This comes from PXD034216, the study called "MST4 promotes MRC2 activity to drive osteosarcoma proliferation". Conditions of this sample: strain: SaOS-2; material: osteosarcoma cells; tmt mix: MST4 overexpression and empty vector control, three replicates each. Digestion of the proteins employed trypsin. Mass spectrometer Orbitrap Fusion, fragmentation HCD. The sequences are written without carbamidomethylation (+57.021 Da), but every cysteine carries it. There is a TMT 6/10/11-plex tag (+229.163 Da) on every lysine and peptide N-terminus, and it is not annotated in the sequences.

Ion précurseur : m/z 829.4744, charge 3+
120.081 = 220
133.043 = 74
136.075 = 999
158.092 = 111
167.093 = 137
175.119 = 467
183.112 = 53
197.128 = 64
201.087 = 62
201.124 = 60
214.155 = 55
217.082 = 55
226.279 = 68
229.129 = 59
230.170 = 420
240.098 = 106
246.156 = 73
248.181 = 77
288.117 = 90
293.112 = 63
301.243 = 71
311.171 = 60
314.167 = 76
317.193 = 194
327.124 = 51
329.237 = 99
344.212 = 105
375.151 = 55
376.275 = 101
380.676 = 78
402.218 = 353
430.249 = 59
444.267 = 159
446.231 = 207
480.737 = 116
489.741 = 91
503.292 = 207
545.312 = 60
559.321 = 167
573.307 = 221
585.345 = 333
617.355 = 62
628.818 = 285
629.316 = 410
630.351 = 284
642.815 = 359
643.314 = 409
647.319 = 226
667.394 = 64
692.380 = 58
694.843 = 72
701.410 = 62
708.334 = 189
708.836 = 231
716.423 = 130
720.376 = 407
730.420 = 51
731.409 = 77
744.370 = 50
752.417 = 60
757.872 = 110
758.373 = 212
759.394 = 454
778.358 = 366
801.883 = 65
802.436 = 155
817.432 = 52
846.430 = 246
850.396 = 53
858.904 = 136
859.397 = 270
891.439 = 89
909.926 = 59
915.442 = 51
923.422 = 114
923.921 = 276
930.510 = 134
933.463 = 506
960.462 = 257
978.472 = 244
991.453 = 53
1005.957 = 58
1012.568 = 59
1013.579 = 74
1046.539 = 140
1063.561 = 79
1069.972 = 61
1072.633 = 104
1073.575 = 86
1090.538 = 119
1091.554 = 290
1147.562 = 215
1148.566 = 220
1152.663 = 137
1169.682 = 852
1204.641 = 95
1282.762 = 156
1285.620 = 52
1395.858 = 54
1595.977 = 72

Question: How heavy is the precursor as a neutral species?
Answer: 2485.401 Da = 3 × (m/z − 1.00728).

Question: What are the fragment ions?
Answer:
158.092: y1-NH3
175.119: y1
230.170: tag ion
402.218: b2
503.292: y4
585.345: y8^2+
647.319: b5
667.394: int PPKD
778.358: b6
891.439: b7
960.462: b8-H2O
978.472: b8
1063.561: a9
1072.633: y7
1091.554: b9
1152.663: y8-NH3
1169.682: y8
1204.641: b10
1282.762: y9
1395.858: y10
1595.977: y12

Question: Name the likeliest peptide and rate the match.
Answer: GN[Deamidated]GTSMISLIIPPKDQISR
How sure: 0.98
Not ruled out: nothing close

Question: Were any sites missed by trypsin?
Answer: Uncut after K14; total 1.